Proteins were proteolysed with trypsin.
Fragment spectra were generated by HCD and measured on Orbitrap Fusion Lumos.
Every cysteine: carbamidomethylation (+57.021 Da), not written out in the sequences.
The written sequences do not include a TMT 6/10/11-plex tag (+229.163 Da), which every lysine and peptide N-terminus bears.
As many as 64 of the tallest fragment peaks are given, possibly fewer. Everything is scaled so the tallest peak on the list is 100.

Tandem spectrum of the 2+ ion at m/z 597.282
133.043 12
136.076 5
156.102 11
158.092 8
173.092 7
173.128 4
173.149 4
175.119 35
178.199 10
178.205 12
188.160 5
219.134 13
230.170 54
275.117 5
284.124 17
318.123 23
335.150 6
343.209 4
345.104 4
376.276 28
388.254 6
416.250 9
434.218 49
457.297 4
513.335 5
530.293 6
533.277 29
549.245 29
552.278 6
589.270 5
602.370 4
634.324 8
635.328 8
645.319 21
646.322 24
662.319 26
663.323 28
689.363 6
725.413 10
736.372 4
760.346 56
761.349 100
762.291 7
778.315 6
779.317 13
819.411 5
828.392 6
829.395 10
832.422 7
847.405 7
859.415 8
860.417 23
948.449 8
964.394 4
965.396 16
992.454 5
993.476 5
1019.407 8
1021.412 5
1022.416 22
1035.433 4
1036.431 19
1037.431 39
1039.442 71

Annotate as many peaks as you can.
mz,ion
133.043,imm. C(cam)
158.092,y1-NH3
175.119,y1
230.170,cleaved tag
318.123,y2-NH3
335.150,y2
345.104,int. NDD
388.254,a1
416.250,b1
434.218,y3
530.293,b2
549.245,y4
645.319,b3
760.346,b4
778.315,y6
859.415,b5

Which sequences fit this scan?
WNDDVCR
Certainty: confident

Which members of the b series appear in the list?
b1, b2, b3, b4 and b5.